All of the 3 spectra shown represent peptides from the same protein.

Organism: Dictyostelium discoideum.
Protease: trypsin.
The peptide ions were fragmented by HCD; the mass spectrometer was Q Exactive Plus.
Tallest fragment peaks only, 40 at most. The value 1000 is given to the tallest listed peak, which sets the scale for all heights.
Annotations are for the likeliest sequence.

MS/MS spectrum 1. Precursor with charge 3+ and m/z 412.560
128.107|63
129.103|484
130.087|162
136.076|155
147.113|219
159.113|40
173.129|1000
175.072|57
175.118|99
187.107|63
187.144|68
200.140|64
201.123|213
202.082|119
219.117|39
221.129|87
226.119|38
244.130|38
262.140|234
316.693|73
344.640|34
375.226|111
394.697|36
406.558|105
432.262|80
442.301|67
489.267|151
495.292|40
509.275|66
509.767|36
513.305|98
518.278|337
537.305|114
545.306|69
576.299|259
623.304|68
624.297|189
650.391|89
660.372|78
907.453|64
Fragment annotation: 147.113 -> y1+ +K, 262.140 -> y2+ +D, 375.226 -> y3+ +I, 489.267 -> y4+ +N, 576.299 -> y5+ +S, 907.453 -> y8+ +PSF, 518.278 -> y9++ +K, 201.123 -> b2+ +SI, 513.305 -> b5+ +KPS, 660.372 -> b6+ +F, 129.103 -> y1-H2O+, 130.087 -> y1-NH3+, 244.130 -> y2-H2O+, 509.275 -> y9-H2O++, 509.767 -> y9-NH3++, 495.292 -> b5-H2O+, 173.129 -> a2+, 406.558 -> p-H2O+++, 202.082 -> internal-SN
Hits:
1) SIKPSFSNIDK (prob. 0.99)

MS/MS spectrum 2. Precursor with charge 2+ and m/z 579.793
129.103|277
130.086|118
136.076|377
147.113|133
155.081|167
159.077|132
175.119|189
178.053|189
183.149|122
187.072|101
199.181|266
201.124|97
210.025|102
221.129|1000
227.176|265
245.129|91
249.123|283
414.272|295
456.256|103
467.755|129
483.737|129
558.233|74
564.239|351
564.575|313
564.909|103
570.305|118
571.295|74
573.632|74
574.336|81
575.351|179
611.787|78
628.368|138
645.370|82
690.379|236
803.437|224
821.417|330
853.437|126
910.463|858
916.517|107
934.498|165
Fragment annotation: 175.119 -> y1+ +R, 575.351 -> y5+, 690.379 -> y6+ +D, 853.437 -> y7+ +Y, 910.463 -> y8+ +G, 249.123 -> b2+ +TF, 221.129 -> a2+, 136.076 -> immonium Y
Hits:
1) TFGYDSLTVR (prob. 0.99)

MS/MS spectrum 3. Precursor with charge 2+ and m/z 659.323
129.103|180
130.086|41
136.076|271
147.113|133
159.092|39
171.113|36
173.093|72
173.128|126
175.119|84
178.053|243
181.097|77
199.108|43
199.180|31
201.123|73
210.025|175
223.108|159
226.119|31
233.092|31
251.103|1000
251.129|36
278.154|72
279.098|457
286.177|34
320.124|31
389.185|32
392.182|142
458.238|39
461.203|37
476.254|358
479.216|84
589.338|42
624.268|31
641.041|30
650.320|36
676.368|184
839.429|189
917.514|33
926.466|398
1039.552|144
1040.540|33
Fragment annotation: 147.113 -> y1+ +K, 278.154 -> y2+ +M, 476.254 -> y4+ +PT, 589.338 -> y5+ +L, 676.368 -> y6+ +S, 839.429 -> y7+ +Y, 926.466 -> y8+ +S, 1039.552 -> y9+ +L, 279.098 -> b2+ +DY, 392.182 -> b3+ +L, 479.216 -> b4+ +S, 129.103 -> y1-H2O+, 130.086 -> y1-NH3+, 461.203 -> b4-H2O+, 624.268 -> b5-H2O+, 251.103 -> a2+, 650.320 -> p-H2O++, 171.113 -> internal-PT-CO, 173.128 -> internal-LS-CO, 181.097 -> internal-PT-H2O, 199.108 -> internal-PT, 201.123 -> internal-LS, 136.076 -> immonium Y
Hits:
1) DYLSYSLPTMK (prob. 0.99)

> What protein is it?
Uncharacterized protein (DDB_G0279039, Q54XC9).

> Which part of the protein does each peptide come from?
TFGYDSLTVR (139-148), SIKPSFSNIDK (529-539), DYLSYSLPTMK (557-567).

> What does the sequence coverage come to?
Residue count: 32 covered of 961 total (3%).